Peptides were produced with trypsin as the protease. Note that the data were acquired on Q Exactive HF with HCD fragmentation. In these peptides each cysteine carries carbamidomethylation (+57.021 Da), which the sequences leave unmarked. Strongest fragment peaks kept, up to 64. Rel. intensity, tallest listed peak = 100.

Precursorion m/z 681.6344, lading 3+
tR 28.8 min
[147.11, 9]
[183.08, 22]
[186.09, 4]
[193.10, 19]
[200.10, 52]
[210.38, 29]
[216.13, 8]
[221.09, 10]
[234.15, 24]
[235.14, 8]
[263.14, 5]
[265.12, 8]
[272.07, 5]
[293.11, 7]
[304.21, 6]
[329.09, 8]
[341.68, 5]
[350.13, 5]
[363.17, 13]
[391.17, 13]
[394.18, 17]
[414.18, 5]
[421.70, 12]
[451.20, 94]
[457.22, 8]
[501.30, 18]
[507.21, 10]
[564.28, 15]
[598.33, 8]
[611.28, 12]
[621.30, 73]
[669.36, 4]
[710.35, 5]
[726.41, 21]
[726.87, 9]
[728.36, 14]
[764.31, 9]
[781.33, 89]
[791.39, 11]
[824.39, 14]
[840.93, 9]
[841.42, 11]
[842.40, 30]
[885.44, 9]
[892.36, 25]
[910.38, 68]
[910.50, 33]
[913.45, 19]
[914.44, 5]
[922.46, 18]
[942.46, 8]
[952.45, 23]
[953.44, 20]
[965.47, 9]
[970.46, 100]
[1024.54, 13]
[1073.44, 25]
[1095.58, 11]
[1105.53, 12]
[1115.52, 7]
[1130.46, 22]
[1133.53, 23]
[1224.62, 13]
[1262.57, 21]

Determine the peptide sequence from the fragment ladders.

The precursor ion (m/z 681.6344, charge 3+) has a neutral mass of 2041.881 Da.

Series: y; read from: C-terminus; start: water plus a proton (19.018):
y1 147.11: +128.09 = K
y2 234.15: +87.04 = S
y3 394.18: +160.03 = C(+57.02)
y4 451.20: +57.02 = G
y5 564.28: +113.08 = L/I
y6 621.30: +57.02 = G
y7 781.33: +160.03 = C(+57.02)
y8 910.38: +129.05 = E
y9 1073.44: +163.06 = Y
y10 1130.46: +57.02 = G
Last y ion to whole peptide (MH+): 912.43 = a gap that this step does not resolve

b fragments, read from the N-terminus, starting with one proton (1.007):
b? 728.36: +727.35 = a gap that this step does not resolve
b? 842.40: +114.04 = N
b? 913.45: +71.05 = A
b? 970.46: +57.01 = G
b? 1133.53: +163.07 = Y
b? 1262.57: +129.04 = E

That gives [gap 727.35]NAGYECGLGCSK; these steps do not settle the rest. L is written for L/I.

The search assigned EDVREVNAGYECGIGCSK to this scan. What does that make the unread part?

727.35 = EDVREV (calculated 727.350)
Peptide mass: 2041.883 Da (calculated).

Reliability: confident
Ions assigned:
147.11: y(1)
186.09: int. NA
193.10: int. GY-CO
216.13: y(2)-H2O
221.09: int. GY
234.15: y(2)
265.12: int. YE-CO
293.11: int. YE
350.13: int. GYE
391.17: y(7)^2
394.18: y(3)
421.70: b(7)^2
451.20: y(4)
457.22: b(8)^2
564.28: y(5)
611.28: b(5)-H2O
621.30: y(6)
710.35: b(6)-H2O
728.36: b(6)
764.31: y(7)-NH3
781.33: y(7)
824.39: b(7)-H2O
842.40: b(7)
885.44: a(8)
892.36: y(8)-H2O
910.38: y(8)
913.45: b(8)
942.46: a(9)
952.45: b(9)-H2O
953.44: b(9)-NH3
970.46: b(9)
1073.44: y(9)
1105.53: a(10)
1115.52: b(10)-H2O
1130.46: y(10)
1133.53: b(10)
1262.57: b(11)
Another precursor seems to contribute: AQYVEDIEANPSPQPEKK [z=3] - b(2) 200.10, b(3) 363.17, y(4) 501.30, y(6) 726.41, y(8) 910.50, y(9) 1024.54, y(10) 1095.58, y(11) 1224.62